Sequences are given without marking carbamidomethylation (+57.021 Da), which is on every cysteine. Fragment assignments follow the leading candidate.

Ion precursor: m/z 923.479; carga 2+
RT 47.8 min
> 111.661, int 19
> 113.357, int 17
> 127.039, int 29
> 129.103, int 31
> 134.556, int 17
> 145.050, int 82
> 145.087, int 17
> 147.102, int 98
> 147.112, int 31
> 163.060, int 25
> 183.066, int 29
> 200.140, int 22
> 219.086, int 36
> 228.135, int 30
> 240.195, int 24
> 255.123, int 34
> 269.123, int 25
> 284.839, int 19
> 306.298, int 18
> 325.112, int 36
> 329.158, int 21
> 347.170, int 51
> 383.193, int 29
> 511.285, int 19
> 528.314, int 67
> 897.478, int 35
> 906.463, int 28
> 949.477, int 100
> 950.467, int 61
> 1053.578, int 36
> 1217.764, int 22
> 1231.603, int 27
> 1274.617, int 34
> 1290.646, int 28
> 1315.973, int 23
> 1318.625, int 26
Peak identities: 147.112 y(1); 528.314 y(5); 897.478 y(9); 949.477 b(8); 1231.603 b(11); 1318.625 b(12); 129.103 y(1)-H2O; 511.285 y(5)-NH3; 1290.646 a(12); 269.123 int(PGN)
First choice: RLSYVTNDPNASPGNLK 90%
PTMs: none
Molecular formula: C79H128N24O27
Monoisotopic mass: 1844.9381 Da
Intensity explained: 31%
Backbone bonds with an ion: 4 of 16
Organism: Chlamydomonas reinhardtii
Precursor neutral mass: 1844.943 Da
Residues the ladder does not order: R1-D8, P9-A11, P13-L16

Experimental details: The sample comes from Chlamydomonas reinhardtii. The sample: strain: 21gr (CC-1690, mt+); genotype: wild type; material: cilia. Protein cleavage by trypsin. Recorded with HCD fragmentation (instrument: Q Exactive HF).